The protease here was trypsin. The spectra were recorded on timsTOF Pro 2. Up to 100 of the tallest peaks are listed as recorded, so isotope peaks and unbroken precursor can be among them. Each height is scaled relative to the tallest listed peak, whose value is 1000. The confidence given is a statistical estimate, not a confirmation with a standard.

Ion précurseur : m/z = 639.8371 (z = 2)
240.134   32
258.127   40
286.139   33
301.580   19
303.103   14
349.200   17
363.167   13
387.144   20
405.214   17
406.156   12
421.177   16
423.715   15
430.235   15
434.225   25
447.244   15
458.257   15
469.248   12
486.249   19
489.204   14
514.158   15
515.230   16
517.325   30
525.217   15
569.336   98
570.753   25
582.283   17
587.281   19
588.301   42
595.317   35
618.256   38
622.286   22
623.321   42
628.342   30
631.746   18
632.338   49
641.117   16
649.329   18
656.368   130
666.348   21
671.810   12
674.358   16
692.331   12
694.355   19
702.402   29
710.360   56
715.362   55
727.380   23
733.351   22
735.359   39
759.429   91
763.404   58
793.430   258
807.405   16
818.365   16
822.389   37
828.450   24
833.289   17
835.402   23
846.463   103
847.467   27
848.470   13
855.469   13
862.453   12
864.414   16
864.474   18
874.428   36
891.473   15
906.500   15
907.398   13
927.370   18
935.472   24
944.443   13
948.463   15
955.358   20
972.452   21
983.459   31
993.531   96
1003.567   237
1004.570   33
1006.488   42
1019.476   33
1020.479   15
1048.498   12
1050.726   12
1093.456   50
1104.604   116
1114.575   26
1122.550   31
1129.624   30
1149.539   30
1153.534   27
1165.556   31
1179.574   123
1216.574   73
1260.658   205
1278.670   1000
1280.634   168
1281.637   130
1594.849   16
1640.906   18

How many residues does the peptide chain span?
Peptide length = 12 residues.

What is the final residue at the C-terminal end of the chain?
Arginine, R.

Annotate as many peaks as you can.
y5 at 569.336 | y6 at 656.368 | y7 at 793.430 | y8 at 906.500 | y9 at 1003.567 | y10 at 1104.604 | b5 at 486.249 | b6 at 623.321 | b7 at 710.360 | b8 at 807.405 | b7-H2O at 692.331 | a5 at 458.257 | a6 at 595.317 | p at 1278.670 | STP internal at 286.139 | y9 13C at 1004.570

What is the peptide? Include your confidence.
SSTPLHSPSPIR
Estimated confidence: 0.99
Competing matches: n/a

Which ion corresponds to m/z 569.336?
Ion y5 is the peak at m/z 569.336: the last 5 residues (PSPIR), charge 1+.

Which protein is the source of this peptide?
BAG family molecular chaperone regulator 3 (BAG3, O95817), residues 283 to 294.

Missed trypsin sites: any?
None present.

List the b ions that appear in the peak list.
b5, b6, b7 and b8.